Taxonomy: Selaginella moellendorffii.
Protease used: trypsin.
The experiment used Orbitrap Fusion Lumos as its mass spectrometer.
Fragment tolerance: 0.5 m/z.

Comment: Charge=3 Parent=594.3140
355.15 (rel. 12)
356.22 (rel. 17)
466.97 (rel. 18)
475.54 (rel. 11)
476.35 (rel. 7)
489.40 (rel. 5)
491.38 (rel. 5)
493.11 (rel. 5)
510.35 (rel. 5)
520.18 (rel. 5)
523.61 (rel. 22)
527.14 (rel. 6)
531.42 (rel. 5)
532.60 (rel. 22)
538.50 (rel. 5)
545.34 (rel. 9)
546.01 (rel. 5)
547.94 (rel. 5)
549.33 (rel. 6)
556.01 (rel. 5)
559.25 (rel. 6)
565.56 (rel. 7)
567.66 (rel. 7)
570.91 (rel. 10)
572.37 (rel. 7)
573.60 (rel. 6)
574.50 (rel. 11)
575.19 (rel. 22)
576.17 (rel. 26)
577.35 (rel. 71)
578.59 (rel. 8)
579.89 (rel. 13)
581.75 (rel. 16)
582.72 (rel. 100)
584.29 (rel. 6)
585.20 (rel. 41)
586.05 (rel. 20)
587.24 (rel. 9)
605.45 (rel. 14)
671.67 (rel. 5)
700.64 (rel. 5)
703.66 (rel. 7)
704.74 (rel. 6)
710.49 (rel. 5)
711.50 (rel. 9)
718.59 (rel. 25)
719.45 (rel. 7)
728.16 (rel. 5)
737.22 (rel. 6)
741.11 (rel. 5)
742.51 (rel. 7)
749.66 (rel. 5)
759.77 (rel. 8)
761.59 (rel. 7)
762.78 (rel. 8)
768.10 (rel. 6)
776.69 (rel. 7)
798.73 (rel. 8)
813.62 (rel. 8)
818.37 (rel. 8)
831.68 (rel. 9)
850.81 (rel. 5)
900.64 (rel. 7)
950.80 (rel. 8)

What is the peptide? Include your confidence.
* M[+15.9949]FRPTLSTLINENTK, near certain, 99%

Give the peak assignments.
466.97 y8 2+ or b8-H2O 2+ | 491.38 y4 | 523.61 b9-H2O 2+ | 531.42 b4-NH3 | 532.60 b9 2+ | 605.45 y5 | 718.59 y6 | 719.45 y6 iso1 | 818.37 b14 2+ | 831.68 y7